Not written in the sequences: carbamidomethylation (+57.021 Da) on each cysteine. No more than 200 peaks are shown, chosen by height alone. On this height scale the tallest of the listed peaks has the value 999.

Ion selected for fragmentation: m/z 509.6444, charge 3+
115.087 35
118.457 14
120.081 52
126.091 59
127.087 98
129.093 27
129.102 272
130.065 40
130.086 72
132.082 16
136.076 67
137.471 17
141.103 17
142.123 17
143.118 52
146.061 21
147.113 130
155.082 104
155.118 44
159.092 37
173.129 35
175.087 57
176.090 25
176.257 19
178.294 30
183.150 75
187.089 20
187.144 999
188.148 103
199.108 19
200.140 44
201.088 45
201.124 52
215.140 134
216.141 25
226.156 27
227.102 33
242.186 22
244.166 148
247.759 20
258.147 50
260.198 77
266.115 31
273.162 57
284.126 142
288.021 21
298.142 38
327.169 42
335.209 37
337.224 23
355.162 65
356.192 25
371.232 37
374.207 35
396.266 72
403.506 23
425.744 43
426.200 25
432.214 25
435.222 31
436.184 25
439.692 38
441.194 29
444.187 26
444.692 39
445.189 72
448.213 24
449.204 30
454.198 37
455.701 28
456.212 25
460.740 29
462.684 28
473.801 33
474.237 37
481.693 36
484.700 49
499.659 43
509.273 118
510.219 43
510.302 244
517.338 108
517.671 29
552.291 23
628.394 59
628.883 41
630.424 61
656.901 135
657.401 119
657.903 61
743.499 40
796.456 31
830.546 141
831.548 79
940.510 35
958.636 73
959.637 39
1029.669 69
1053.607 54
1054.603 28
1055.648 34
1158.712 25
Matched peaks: y1 +K at 147.113; y2 +L at 260.198; y3++ +L at 187.144; y5 +SG at 517.338; y6 +L at 630.424; y7 +L at 743.499; y8 +S at 830.546; y9 +K at 958.636; y10 +A at 1029.669; y11 +E at 1158.712; y12++ +P at 628.394; y13++ +G at 656.901; b2 +TL at 215.140; y1-H2O at 129.102; y1-NH3 at 130.086; y2-H2O at 242.186; a3 at 244.166; int(GP-CO) at 127.087; int(GP) at 155.082; int(SL-CO) at 173.129; int(PE-CO) at 199.108; int(AK) at 200.140; int(EA) at 201.088; int(SL) at 201.124; int(PE) at 227.102; int(LSG) at 258.147; int(GPE-H2O) at 266.115; int(GPE) at 284.126; int(PEA) at 298.142; int(GPEA) at 355.162; int(LLSG) at 371.232; b2 13C at 216.141; y13++ 13C at 657.401; y13++ 13C2 at 657.903; y8 13C at 831.548; y9 13C at 959.637
Suggested sequence: TLGPEAKSLLSGLLK
Posterior probability: 99%
Other possibilities: nothing close
Molecular formula: C69H123N17O21
Calculated mass: 1525.9079 Da
Precursor error: +2.2 ppm
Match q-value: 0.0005
Protein: RAC-alpha serine/threonine-protein kinase (AKT1, P31749)
Location: 371-385
Organism: Homo sapiens
Observed mass: 1525.911 Da

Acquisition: The sample was taken from Homo sapiens. Sample details: strain: HEK293T; material: cells; genotype: HA-AKT1 overexpression; time: 48 h post transfection; extract: HA immunoprecipitation, AKT1 gel band. Protease used: trypsin. Fragmentation: HCD; instrument: Orbitrap Fusion Lumos.